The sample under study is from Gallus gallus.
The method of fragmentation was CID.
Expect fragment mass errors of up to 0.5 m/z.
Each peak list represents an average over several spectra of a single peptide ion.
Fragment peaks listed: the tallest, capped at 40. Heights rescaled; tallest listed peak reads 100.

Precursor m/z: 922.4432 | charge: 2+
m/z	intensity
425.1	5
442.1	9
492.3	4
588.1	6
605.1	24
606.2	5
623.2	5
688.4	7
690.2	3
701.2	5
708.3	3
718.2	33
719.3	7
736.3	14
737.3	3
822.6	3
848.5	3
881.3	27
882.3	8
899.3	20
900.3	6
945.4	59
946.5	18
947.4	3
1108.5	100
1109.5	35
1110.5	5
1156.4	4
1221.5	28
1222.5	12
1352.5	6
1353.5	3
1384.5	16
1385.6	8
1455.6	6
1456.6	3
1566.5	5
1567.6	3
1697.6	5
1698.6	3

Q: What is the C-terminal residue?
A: K (lysine).

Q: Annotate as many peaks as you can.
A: 492.3 -> y4, 688.4 -> y6, 848.5 -> y7, 945.4 -> y8, 1108.5 -> y9, 1221.5 -> y10, 1384.5 -> y11, 1455.6 -> y12, 623.2 -> b6, 736.3 -> b7, 899.3 -> b8, 1156.4 -> b10, 1352.5 -> b12, 1566.5 -> b14, 1697.6 -> b15, 442.1 -> b5-H2O, 605.1 -> b6-H2O, 718.2 -> b7-H2O, 881.3 -> b8-H2O, 708.3 -> a7, 719.3 -> b7-H2O M+1, 737.3 -> b7 M+1, 882.3 -> b8-H2O M+1, 900.3 -> b8 M+1, 946.5 -> y8 M+1, 1109.5 -> y9 M+1, 1222.5 -> y10 M+1, 1353.5 -> b12 M+1, 1385.6 -> y11 M+1, 1456.6 -> y12 M+1, 1567.6 -> b14 M+1, 1698.6 -> b15 M+1

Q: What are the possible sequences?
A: SIGMAYIYPC(cam)PVDVMK
Est. probability: 0.99
Other contenders: none

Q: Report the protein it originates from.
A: Vitellogenin-2 (VTG2, P02845), residues 195 to 210.

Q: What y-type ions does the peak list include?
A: y4, y6, y7, y8, y9, y10, y11 and y12.